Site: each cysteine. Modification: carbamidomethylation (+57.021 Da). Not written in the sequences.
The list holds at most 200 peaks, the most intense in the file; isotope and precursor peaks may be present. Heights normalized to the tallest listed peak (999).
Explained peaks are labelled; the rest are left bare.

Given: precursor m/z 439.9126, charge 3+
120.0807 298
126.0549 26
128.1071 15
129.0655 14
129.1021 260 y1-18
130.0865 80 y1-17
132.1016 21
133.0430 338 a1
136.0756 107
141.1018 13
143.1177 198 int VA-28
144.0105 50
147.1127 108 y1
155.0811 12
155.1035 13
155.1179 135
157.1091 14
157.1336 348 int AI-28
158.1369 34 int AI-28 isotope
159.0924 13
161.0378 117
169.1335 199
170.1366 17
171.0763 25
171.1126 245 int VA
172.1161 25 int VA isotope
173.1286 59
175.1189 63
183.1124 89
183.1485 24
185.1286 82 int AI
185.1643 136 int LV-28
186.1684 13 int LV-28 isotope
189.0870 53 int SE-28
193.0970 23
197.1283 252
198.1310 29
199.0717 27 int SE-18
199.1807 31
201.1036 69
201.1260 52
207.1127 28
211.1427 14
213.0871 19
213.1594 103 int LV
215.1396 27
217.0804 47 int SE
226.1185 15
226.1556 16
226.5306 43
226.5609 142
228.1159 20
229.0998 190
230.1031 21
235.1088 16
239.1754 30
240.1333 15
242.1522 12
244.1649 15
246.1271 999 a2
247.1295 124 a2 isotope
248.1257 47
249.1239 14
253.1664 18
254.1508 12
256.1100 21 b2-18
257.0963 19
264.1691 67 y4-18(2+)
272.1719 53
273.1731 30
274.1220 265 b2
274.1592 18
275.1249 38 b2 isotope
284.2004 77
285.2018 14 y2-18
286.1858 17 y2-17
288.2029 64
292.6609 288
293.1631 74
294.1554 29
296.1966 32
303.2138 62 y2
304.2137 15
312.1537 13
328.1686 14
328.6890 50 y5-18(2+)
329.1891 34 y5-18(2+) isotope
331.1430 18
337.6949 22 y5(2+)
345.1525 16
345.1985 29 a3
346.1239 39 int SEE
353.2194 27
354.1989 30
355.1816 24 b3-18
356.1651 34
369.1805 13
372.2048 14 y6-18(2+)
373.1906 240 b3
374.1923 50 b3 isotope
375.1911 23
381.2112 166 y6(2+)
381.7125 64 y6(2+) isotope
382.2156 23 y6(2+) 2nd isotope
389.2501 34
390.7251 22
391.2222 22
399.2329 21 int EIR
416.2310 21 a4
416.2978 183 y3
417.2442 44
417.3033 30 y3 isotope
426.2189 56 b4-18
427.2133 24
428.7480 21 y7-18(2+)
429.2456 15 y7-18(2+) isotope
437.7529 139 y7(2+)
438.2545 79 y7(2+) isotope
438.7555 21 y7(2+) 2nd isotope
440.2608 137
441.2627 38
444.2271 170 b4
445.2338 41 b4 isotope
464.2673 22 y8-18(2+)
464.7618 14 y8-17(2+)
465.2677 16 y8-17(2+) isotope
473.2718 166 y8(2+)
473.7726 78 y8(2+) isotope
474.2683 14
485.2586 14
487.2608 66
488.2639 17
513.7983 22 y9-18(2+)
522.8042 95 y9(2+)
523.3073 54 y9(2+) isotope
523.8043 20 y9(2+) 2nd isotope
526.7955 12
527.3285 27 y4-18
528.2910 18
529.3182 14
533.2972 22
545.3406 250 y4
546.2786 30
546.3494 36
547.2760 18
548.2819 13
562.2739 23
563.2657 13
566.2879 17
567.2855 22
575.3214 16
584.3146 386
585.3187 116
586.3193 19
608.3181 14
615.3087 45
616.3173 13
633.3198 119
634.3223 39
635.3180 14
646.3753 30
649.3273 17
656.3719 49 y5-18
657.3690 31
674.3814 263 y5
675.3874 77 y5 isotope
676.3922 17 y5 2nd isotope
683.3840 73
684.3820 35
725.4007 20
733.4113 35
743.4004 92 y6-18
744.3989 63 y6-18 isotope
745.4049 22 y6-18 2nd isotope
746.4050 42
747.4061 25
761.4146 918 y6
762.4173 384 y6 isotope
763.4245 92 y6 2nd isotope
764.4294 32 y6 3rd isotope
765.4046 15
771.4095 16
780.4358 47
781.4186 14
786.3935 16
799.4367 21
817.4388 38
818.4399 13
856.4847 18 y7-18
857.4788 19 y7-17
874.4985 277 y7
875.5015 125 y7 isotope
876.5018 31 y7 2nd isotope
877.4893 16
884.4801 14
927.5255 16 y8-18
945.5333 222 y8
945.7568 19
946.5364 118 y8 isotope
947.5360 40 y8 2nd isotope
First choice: CLVAISEEIRK [0.50]; alternatively CLVALSEEIRK [0.50]
Observed mass: 1316.716 Da

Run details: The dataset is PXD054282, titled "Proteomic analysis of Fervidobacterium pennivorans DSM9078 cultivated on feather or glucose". The sample is from Fervidobacterium pennivorans DSM 9078. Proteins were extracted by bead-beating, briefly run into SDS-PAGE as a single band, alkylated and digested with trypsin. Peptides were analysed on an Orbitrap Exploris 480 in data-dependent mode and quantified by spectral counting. Recorded for this sample: strain: DSM 9078; genome: CP003260. The digesting enzyme was trypsin. Measurements were performed with Orbitrap Exploris 480 as the instrument.